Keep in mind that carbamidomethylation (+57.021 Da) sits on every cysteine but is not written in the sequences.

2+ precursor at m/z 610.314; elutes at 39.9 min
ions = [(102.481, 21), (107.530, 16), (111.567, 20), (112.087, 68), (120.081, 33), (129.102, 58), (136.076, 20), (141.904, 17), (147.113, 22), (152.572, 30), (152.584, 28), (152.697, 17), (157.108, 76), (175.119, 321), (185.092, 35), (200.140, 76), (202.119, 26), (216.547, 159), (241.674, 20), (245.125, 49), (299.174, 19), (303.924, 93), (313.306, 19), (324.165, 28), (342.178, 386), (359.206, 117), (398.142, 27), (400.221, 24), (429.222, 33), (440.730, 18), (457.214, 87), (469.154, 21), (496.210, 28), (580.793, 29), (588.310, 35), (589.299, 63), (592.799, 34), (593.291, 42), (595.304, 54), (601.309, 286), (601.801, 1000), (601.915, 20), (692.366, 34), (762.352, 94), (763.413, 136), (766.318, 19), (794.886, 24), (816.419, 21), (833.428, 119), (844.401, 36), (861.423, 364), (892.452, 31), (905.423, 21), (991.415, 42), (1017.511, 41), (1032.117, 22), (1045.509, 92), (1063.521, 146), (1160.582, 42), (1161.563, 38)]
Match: RGNEASFVPSR
P(correct): 99%
Chemical formula: C51H82N18O17
Backbone bonds with an ion: 7 of 10
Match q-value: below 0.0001
Source protein: Myosin-11 (Myh11, O08638)
Residues: 1930-1940
Measured neutral mass: 1218.613 Da
Residues the ladder does not order: G2-N3, S6-F7, P9-S10
Assignments: {"y1": 175.119, "y3": 359.206, "y6": 692.366, "y7": 763.413, "y8": 892.452, "y10": 1063.521, "b4": 457.214, "b7": 762.352, "b8": 861.423, "b10": 1045.509, "y1-H2O": 157.108, "y2-NH3": 245.125, "y3-NH3": 342.178, "y5-NH3": 588.310, "b8-NH3": 844.401, "a4": 429.222, "a8": 833.428, "a10": 1017.511, "precursor-H2O++": 601.309, "precursor-NH3++": 601.801, "PS internal": 185.092, "Imm-R-NH3": 112.087, "Imm-F": 120.081}

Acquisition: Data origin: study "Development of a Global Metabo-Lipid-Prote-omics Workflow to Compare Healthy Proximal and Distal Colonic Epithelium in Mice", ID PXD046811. Sample organism: Mus musculus. The protease used was trypsin. Instrument: Q Exactive HF-X, HCD.